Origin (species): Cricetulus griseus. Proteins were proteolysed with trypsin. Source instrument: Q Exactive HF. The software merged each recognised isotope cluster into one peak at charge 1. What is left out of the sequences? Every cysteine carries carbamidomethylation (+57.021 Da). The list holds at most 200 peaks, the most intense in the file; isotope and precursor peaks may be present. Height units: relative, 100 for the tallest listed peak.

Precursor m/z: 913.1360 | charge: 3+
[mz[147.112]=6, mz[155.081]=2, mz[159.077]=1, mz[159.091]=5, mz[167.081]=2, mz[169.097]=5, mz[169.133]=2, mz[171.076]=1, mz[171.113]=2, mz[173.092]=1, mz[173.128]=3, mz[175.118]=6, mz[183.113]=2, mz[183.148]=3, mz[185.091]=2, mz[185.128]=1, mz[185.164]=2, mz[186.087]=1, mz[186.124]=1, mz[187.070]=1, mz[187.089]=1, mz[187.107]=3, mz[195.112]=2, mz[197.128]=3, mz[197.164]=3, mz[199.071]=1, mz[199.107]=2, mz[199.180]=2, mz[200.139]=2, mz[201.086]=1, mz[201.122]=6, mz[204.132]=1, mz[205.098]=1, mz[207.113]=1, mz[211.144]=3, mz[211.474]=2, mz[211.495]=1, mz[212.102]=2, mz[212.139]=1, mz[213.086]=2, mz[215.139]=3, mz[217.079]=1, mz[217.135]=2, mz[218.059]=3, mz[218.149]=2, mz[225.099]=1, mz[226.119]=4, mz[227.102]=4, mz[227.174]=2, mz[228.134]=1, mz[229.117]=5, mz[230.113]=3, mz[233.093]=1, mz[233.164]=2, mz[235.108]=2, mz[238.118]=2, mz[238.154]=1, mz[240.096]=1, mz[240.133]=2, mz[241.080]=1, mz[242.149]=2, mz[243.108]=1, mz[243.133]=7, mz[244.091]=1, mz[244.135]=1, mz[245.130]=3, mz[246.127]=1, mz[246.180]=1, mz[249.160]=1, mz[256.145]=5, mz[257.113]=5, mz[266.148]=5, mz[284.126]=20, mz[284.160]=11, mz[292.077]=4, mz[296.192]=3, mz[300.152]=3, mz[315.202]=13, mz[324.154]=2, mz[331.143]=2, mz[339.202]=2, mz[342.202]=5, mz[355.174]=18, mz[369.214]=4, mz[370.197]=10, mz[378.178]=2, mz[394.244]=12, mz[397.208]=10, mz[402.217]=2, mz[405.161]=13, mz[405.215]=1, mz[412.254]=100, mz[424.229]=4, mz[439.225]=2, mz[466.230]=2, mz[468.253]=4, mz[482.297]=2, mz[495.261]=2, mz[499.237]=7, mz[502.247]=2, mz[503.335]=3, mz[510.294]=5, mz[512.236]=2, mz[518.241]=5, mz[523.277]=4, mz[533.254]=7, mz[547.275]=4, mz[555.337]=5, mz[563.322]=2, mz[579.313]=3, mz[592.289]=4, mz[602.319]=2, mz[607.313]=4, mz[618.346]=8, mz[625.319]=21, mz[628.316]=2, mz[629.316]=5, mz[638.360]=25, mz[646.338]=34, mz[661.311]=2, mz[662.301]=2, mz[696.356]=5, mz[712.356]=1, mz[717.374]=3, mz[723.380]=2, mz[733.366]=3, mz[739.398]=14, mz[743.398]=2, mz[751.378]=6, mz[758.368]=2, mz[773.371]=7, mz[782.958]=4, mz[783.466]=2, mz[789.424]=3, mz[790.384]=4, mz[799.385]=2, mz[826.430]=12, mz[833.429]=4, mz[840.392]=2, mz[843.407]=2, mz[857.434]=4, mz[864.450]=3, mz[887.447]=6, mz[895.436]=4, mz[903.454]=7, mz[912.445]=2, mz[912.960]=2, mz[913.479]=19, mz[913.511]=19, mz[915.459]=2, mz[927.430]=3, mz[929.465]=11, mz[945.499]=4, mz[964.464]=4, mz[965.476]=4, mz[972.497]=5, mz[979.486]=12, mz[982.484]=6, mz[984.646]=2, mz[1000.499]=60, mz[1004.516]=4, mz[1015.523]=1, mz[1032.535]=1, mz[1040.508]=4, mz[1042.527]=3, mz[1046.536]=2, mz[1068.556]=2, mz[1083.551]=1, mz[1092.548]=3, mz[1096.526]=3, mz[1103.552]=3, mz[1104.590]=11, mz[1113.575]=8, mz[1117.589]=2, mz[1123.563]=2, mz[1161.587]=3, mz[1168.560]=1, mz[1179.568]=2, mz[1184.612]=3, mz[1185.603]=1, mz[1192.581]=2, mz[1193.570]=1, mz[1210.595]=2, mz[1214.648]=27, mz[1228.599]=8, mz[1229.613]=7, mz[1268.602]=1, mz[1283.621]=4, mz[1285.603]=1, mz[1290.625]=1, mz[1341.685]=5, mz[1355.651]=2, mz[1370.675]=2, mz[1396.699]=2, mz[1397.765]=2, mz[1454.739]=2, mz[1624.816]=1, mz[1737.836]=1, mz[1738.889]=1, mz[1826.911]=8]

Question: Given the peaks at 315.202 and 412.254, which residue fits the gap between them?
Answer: Gap 97.052: proline (P), residue mass 97.053.

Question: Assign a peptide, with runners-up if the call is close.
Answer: KCMLLPWAPADLLDLSSSTPEPPAK
Conf.: 0.99
Could also be: none

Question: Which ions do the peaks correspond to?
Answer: y(1) 147.112, y(2) 218.149, y(3) 315.202, y(4) 412.254, y(7) 739.398, y(7)²⁺ 370.197, y(8) 826.430, y(11) 1113.575, y(12) 1228.599, y(13) 1341.685, y(20)²⁺ 1046.536, b(4) 533.254, b(5) 646.338, b(6) 743.398, b(7) 929.465, b(8) 1000.499, b(11) 1283.621, b(12) 1396.699, b(14) 1624.816, y(2)-H2O 200.139, y(2)-NH3 201.122, y(4)-H2O 394.244, y(9)-H2O 895.436, y(12)-H2O 1210.595, b(5)-NH3 629.316, b(8)-H2O 982.484, a(5) 618.346, AD-CO internal 159.077, AP internal 169.097, TP-CO internal 171.113, LP-CO internal 183.148, AD internal 187.070, PP internal 195.112, TP internal 199.107, LL-CO internal 199.180, LP internal 211.144, ML-CO internal 217.135, PE internal 227.102, LL internal 227.174, DL internal 229.117, APA internal 240.133, ML internal 245.130, PPA internal 266.148, CM internal 292.077, ADL internal 300.152, PEP internal 324.154, DLL internal 342.202, PWA internal 355.174, PADL internal 397.208, CML internal 405.161, PADLL internal 510.294, CMLL internal 518.241, PADLLD internal 625.319, immonium W 159.091, y(12) iso1 1229.613

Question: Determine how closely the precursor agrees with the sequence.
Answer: Calculated m/z 913.1362 implies an error of -0.2 ppm.